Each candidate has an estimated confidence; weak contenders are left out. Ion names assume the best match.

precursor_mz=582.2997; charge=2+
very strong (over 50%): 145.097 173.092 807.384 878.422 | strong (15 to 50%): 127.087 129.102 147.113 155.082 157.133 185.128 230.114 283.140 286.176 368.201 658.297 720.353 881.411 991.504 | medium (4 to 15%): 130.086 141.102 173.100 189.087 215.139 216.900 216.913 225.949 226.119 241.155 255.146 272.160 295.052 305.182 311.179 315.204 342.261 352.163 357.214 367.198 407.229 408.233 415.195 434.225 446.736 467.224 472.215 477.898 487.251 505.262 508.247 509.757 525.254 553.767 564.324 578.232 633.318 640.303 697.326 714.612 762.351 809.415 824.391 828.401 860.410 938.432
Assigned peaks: 147.113 is y1 | 305.182 is y3 | 434.225 is y4 | 505.262 is y5 | 633.318 is y6 | 720.353 is y7 | 807.384 is y8 | 878.422 is y9 | 991.504 is y10 | 173.092 is b2 | 286.176 is b3 | 357.214 is b4 | 129.102 is y1-H2O | 130.086 is y1-NH3 | 487.251 is y5-H2O | 352.163 is y7-NH3^2 | 860.410 is y9-H2O | 155.082 is b2-H2O | 145.097 is a2 | 157.133 is internal AL-CO | 185.128 is internal AL | 272.160 is internal LAS
Top hit: TALASSQAESAK (prob. 0.99)
Mods: none; Cleavages seen: 9 of 11; Protein: Kelch repeat-containing proteins (A0A0F7SWA7); Protein positions: 1182-1193; Neutral mass: 1162.585 Da

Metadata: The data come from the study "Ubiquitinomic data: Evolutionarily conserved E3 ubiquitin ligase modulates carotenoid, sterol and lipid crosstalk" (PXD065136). The analysed material came from Phaffia rhodozyma. The sample: strain: CBS 6938; genotype: wild type; material: cells; time: 12 h culture; extract: K-ε-GG ubiquitin remnant peptide enrichment. Digest: trypsin. MS instrument: Q Exactive HF-X | fragmentation: HCD.